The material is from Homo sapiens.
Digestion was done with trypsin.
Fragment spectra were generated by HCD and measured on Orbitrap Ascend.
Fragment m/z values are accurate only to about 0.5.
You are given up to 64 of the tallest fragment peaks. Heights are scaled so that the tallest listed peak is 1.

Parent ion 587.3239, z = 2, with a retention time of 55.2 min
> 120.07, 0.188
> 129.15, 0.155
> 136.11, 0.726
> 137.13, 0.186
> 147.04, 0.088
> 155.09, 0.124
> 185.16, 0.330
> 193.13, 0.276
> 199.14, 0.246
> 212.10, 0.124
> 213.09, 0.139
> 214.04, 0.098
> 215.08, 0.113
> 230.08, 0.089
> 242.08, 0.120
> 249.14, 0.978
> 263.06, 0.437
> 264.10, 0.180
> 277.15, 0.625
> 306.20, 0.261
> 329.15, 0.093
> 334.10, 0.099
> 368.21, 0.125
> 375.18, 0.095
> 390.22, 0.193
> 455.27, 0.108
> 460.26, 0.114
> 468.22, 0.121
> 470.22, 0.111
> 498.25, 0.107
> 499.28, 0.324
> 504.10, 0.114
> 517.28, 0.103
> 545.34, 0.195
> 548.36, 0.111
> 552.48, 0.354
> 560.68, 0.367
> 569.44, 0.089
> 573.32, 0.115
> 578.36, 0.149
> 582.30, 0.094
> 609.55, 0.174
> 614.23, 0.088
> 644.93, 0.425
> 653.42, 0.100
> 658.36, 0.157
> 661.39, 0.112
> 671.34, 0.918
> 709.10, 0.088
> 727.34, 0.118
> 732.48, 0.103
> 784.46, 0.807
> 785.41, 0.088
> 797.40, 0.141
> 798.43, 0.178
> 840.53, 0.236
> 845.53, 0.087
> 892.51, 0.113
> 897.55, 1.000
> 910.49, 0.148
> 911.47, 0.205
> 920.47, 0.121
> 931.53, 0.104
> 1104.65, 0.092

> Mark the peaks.
155.09	y1 +K(+8.01)
212.10	y2 +G
368.21	y4 +GV
499.28	y5 +M
614.23	y6 +D
671.34	y7 +G
784.46	y8 +I
897.55	y9 +I
277.15	b2 +YI
390.22	b3 +I
845.53	b8-H2O
249.14	a2
578.36	precursor-H2O²⁺
785.41	y8 iso1

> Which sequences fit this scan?
- YIIIGDMGVGK(+8.01) (99%)